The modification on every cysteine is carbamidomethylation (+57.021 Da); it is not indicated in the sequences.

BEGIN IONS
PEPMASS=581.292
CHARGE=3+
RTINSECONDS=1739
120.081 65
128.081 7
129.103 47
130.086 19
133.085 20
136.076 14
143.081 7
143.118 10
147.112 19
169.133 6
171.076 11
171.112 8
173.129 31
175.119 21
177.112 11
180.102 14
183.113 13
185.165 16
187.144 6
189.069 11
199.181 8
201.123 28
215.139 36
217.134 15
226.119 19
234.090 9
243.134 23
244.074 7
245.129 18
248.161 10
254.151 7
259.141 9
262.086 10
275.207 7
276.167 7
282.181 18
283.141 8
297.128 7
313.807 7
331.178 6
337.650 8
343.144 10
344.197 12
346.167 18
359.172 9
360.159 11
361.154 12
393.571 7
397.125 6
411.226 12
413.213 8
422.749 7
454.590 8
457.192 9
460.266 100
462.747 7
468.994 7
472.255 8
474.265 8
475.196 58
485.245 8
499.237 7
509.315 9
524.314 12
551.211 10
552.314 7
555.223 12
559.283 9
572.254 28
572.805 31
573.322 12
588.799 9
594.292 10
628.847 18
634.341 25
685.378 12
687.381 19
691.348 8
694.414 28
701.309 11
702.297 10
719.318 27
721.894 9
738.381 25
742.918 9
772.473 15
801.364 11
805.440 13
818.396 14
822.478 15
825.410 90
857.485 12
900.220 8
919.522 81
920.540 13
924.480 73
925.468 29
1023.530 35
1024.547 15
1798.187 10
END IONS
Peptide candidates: {"CTVNPFVVSGENYKK": "99%"}
Modifications: only the fixed ones
Elemental formula: C77H120N20O24S
Explained intensity: 40%
Backbone bonds with an ion: 11 of 14
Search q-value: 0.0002
Protein match: Pyridine nucleotide-disulfide oxidoreductase (ANACAC_01731, B0MDT8)
Organism: Anaerostipes caccae
Stretches of unproven order: C1-T2, G10-E11, N12-Y13
Assigned peaks:
120.08 → F immonium
129.10 → y1-H2O
130.09 → y1-NH3
136.08 → Y immonium
147.11 → y1
234.09 → a2
244.07 → b2-H2O
262.09 → b2
275.21 → y2
343.14 → b3-H2O
344.20 → int PFV
359.17 → int NPF
361.15 → b3
413.21 → y7^2+
457.19 → b4-H2O
462.75 → y8^2+
475.20 → b4
552.31 → y4
555.22 → b5-NH3
572.25 → b5
634.34 → y11^2+
691.35 → y12^2+
701.31 → b6-H2O
702.30 → b6-NH3
719.32 → b6
738.38 → y6
801.36 → b7-NH3
818.40 → b7
825.41 → y7
924.48 → y8
1023.53 → y9

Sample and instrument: Species listed for the study: Anaerostipes caccae and Pseudoramibacter alactolyticus. Experimental condition: material: cells; time: mid-exponential phase. The protease here was trypsin. Data were collected with HCD fragmentation on Q Exactive.